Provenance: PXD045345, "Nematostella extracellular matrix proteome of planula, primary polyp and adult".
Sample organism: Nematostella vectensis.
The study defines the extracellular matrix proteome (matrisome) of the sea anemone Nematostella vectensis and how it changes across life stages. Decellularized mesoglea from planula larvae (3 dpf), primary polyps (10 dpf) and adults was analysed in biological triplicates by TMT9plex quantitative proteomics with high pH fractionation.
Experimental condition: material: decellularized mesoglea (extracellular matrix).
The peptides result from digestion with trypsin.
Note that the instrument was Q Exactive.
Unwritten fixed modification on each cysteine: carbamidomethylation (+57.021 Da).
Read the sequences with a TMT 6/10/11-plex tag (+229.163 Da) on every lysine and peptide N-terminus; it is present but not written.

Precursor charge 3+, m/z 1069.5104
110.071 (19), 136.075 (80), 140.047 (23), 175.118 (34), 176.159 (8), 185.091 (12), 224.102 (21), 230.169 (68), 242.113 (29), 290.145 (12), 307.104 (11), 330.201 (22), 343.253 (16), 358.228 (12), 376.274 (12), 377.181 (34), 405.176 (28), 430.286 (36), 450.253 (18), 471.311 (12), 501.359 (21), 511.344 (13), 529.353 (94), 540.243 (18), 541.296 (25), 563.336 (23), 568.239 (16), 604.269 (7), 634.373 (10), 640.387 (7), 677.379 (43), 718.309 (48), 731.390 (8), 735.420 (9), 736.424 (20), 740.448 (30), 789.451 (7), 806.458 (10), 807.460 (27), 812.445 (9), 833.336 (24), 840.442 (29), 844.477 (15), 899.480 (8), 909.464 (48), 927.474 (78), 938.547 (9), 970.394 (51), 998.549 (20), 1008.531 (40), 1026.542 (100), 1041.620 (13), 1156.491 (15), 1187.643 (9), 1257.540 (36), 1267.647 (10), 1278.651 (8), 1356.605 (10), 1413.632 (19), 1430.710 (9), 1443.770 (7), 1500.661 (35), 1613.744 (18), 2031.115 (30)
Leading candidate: GYINYSVPSGYYLSGVTSVHDNGQEDR (0.99)
Molecular formula: C138[13C]4H209N36[15N]O48; Precursor error: -1.9 ppm; Matched intensity: 64%; Bond coverage: 20 of 26; Protein's organism: Nematostella vectensis; Precursor neutral mass: 3205.509 Da
What each peak is: 110.071 -> immonium H, 136.075 -> immonium Y, 175.118 -> y1, 185.091 -> int. PS, 224.102 -> int. PSG-H2O, 230.169 -> tag ion, 242.113 -> int. PSG, 290.145 -> y2, 405.176 -> int. PSGY, 450.253 -> b2, 563.336 -> b3, 568.239 -> int. PSGYY, 604.269 -> y5, 677.379 -> b4, 718.309 -> y6, 812.445 -> a5, 833.336 -> y7, 840.442 -> b5, 899.480 -> a6, 909.464 -> b6-H2O, 927.474 -> b6, 970.394 -> y8, 998.549 -> a7, 1008.531 -> b7-H2O, 1026.542 -> b7, 1156.491 -> y10, 1257.540 -> y11, 1267.647 -> b10, 1356.605 -> y12, 1413.632 -> y13, 1430.710 -> b11, 1500.661 -> y14, 1613.744 -> y15